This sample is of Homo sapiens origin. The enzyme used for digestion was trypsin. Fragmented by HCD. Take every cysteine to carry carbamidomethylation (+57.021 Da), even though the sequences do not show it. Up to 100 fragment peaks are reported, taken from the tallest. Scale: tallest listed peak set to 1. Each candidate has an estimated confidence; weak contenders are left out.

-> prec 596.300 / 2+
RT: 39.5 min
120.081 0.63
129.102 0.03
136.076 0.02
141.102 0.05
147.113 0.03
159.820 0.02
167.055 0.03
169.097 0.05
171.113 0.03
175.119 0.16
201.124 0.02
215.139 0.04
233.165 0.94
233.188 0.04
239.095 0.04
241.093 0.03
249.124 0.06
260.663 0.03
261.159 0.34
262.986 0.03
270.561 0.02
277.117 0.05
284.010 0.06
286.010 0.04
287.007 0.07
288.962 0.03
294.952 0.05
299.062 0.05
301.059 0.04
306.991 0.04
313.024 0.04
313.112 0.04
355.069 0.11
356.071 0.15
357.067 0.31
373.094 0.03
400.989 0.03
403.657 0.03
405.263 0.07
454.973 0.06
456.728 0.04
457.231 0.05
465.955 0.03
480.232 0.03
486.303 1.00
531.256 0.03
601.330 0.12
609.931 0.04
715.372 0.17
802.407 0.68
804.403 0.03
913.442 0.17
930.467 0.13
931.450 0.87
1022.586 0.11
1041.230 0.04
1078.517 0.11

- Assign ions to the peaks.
  175.119	y(1) +R
486.303	y(4) +PTL
601.330	y(5) +D
715.372	y(6) +N
802.407	y(7) +S
931.450	y(8) +Q(+0.98)
1078.517	y(9) +F
261.159	b(2) +LF
913.442	y(8)-H2O
233.165	a(2)
215.139	int. TL
249.124	int. FQ(+0.98)-CO
277.117	int. FQ(+0.98)
120.081	imm F

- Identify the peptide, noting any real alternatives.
  LFQ(+0.98)SNDPTLR - 0.90

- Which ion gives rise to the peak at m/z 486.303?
  Ion y(4) is the peak at m/z 486.303: the last 4 residues (PTLR), charge 1+.